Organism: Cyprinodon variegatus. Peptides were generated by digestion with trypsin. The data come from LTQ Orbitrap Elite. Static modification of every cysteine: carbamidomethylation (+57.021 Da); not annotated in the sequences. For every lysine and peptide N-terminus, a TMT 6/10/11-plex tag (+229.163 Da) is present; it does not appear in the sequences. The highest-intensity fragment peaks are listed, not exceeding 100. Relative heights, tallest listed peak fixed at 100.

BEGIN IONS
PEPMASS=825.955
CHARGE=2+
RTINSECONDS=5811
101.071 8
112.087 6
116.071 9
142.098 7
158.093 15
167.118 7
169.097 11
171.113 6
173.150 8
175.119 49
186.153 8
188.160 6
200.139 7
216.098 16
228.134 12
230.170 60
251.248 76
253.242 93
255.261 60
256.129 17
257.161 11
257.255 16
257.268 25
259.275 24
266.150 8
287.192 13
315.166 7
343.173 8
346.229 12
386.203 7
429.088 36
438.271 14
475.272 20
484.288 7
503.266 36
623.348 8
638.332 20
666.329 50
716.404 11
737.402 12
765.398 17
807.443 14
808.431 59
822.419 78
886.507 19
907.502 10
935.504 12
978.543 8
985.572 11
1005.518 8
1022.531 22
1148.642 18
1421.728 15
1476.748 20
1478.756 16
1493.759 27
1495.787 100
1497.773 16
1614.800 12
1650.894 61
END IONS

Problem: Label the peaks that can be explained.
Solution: 175.119 [y1]; 716.404 [y6]; 886.507 [y8]; 985.572 [y9]; 1148.642 [y10]; 287.192 [b1]; 503.266 [b3]; 666.329 [b4]; 765.398 [b5]; 822.419 [b6]; 935.504 [b7]; 1022.531 [b8]; 158.093 [y1-NH3]; 257.161 [y2-NH3]; 484.288 [y4-NH3]; 346.229 [a2]; 475.272 [a3]; 638.332 [a4]; 737.402 [a5]; 907.502 [a7]; 1650.894 [p]; 315.166 [int(SQV)]; 386.203 [int(GISQ)]; 101.071 [imm. Q]; 112.087 [imm. R-NH3]; 230.170 [tag ion]

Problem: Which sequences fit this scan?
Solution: GSEYVGISQVQVR (prob. 0.99)

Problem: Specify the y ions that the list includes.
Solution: y1, y6, y8, y9 and y10.

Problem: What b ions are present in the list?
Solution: b1, b3, b4, b5, b6, b7 and b8.

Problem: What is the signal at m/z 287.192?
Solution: The ion b1 gives the peak at m/z 287.192; it corresponds to the first residue (G), charge 1+.